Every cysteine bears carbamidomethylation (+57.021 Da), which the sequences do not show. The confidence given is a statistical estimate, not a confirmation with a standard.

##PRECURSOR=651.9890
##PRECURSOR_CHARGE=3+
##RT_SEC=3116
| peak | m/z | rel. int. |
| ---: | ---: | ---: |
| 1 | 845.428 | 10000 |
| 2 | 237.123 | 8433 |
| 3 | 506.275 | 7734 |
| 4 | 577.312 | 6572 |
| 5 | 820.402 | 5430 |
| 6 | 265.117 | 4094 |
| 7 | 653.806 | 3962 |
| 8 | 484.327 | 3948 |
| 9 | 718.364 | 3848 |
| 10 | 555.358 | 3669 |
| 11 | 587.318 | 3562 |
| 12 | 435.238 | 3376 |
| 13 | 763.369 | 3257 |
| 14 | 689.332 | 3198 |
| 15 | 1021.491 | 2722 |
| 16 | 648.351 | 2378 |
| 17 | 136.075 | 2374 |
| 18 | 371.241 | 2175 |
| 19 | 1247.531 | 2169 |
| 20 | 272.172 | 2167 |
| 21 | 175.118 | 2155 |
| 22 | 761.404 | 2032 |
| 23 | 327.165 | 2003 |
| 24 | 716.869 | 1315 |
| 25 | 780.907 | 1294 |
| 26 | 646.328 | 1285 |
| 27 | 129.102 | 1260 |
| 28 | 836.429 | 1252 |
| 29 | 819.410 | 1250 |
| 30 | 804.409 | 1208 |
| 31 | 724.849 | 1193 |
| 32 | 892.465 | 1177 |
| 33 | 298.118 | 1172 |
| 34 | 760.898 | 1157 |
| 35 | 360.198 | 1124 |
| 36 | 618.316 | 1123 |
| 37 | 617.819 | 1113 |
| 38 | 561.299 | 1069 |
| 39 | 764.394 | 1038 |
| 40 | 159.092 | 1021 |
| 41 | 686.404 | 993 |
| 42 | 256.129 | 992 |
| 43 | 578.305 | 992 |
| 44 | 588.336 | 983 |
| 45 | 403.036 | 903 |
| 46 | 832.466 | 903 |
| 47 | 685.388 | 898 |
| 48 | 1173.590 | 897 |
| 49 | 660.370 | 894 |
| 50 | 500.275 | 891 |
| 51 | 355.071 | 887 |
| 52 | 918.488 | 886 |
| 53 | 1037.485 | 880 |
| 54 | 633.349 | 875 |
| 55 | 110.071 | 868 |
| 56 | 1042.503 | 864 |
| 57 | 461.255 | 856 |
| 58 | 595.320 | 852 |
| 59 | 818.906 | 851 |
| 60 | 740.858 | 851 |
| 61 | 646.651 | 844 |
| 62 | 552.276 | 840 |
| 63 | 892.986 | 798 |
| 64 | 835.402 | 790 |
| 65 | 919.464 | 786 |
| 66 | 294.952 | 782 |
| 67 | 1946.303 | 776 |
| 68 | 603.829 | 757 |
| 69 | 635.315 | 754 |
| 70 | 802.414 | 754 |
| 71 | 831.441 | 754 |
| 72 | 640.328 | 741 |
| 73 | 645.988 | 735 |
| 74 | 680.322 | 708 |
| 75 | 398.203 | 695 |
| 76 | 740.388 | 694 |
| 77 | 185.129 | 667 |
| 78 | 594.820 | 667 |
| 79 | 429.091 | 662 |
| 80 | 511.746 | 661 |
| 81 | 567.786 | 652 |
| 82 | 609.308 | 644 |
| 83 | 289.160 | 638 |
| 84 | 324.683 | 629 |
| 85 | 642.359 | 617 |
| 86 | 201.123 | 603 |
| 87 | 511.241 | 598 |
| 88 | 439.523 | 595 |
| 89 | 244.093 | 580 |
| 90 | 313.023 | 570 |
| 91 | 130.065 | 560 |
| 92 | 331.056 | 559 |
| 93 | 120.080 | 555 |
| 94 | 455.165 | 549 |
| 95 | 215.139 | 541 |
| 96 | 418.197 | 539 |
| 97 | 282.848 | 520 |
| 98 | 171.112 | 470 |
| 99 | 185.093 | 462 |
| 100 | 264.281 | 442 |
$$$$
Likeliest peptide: TYEQLKEELGDAAAIM[+15.9949]R [0.99]
PTMs: oxidation on M16; Explained intensity: 53%; Bonds covered: 11 of 16; Protein match: Advillin (AVIL, O75366); Location: 721-737; Precursor neutral mass: 1952.945 Da; Order not fixed by the main ion series: T1-Y2, L5-E8, I15-M16
What each peak is:
* 175.118 = y1
* 435.238 = y3
* 506.275 = y4
* 577.312 = y5
* 289.160 = y5^2
* 648.351 = y6
* 324.683 = y6^2
* 763.369 = y7
* 820.402 = y8
* 716.869 = y13^2
* 780.907 = y14^2
* 845.428 = y15^2
* 265.117 = b2
* 1021.491 = b8
* 511.241 = b8^2
* 567.786 = b9^2
* 653.806 = b11^2
* 689.332 = b12^2
* 724.849 = b13^2
* 371.241 = y3-CH4SO
* 836.429 = y15-H2O^2
* 1173.590 = b10-H2O
* 680.322 = b12-H2O^2
* 237.123 = a2
* 645.988 = precursor-H2O^3
* 171.112 = LG internal
* 185.129 = AI internal
* 244.093 = GDA internal
* 500.275 = LKEE internal
* 136.075 = immonium Y
* 511.746 = b8^2 isotope
* 646.328 = precursor-H2O^3 isotope

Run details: The specimen is from Homo sapiens. The digest was prepared with trypsin. MS2 fragmentation method: HCD.